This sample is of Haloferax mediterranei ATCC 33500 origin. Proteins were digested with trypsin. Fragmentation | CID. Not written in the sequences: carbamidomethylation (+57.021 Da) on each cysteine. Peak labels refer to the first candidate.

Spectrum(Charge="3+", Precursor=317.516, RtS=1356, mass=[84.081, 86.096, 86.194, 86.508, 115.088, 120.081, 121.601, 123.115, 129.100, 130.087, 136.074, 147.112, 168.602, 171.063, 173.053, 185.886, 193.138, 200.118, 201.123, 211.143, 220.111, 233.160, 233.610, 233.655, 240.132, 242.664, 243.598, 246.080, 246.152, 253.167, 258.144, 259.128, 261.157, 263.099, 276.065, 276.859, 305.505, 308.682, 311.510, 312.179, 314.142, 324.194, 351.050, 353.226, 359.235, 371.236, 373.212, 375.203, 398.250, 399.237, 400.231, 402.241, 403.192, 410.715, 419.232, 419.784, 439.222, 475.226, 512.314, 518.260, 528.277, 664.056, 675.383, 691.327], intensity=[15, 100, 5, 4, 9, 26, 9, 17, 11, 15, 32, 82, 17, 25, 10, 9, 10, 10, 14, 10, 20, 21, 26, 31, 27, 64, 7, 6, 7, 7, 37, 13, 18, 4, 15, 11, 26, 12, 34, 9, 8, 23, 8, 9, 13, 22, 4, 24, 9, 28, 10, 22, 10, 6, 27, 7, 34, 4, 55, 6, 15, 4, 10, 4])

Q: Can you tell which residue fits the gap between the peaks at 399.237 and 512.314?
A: Spacing 113.077 -> leucine or isoleucine (L/I), residue mass 113.084.

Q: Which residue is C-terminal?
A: The residue is lysine (K).

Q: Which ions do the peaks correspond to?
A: 84.081 K-NH3 immonium; 86.096 L/I immonium; 130.087 y1-NH3; 136.074 Y immonium; 147.112 y1; 200.118 b3++; 220.111 y3++; 253.167 b2-NH3; 258.144 y2-H2O; 259.128 y2-NH3; 311.510 parent-H2O+++; 371.236 a3; 399.237 b3; 410.715 y6-NH3++; 419.232 y6++; 439.222 y3; 512.314 b4; 675.383 b5

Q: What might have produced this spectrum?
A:
1) LRELYEK, probability 0.95

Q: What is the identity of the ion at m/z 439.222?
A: The peak at m/z 439.222 is y3: the last 3 residues (YEK), charge 1+.

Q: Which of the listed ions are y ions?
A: y1, y3 and y6.